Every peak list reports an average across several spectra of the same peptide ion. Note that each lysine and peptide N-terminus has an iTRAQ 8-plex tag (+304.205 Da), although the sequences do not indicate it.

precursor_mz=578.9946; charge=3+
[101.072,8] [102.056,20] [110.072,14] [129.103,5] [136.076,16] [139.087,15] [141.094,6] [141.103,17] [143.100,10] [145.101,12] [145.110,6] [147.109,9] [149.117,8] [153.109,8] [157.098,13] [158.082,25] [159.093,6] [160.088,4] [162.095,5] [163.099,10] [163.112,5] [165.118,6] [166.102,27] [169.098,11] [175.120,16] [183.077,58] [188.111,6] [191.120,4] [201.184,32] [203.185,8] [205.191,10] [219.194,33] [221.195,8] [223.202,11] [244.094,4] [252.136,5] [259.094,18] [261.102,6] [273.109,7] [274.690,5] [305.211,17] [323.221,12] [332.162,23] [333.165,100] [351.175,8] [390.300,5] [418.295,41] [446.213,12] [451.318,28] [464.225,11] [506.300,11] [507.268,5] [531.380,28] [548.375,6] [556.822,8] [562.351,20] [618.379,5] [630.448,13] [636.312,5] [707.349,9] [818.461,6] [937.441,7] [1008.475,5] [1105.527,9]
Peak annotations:
- 102.056: E immonium
- 175.120: y1
- 305.211: cleaved tag
- 390.300: a1
- 418.295: b1
- 507.268: y4
- 531.380: b2
- 630.448: b3
- 636.312: y5
- 707.349: y6
- 937.441: y8
- 1008.475: y9
- 1105.527: y10
Candidate: IIVPATEAENFAR
Probability: 99%
Other contenders: none
Modifications: only the fixed ones | Monoisotopic mass: 1733.9619 Da | Explained intensity: 20% | Cleavages seen: 9 of 12 | Order not fixed by the main ion series: T6-E7, N10-A12

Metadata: The material is from Escherichia coli. The spectra were recorded with HCD fragmentation.